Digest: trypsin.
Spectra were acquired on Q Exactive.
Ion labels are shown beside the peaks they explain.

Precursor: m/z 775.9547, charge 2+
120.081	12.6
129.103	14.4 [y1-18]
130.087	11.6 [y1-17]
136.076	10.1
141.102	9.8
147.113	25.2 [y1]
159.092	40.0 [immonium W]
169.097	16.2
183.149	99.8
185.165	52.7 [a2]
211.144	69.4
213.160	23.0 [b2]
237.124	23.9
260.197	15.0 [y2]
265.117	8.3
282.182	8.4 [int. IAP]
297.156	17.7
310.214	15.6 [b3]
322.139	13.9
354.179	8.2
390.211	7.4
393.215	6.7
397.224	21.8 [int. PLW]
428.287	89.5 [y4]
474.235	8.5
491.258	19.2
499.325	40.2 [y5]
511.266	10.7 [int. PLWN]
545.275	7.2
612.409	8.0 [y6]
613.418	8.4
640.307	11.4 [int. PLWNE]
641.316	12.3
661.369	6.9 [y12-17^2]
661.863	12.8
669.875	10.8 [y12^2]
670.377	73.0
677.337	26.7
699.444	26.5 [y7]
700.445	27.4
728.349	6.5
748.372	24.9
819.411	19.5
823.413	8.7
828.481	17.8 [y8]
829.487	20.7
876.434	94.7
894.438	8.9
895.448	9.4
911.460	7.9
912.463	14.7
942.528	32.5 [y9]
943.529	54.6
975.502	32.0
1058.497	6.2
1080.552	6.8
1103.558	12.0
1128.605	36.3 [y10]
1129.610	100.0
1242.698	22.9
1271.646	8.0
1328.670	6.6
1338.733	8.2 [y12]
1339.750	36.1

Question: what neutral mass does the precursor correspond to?
Using (m/z − 1.00728) × 2, the mass is 1549.895 Da.

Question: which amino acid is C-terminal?
K (lysine).

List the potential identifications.
VLPLWNESIAPAIK (prob. 99%)

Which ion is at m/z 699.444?
m/z 699.444 = y7; the last 7 residues (SIAPAIK), charge 1+.

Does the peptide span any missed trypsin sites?
Zero.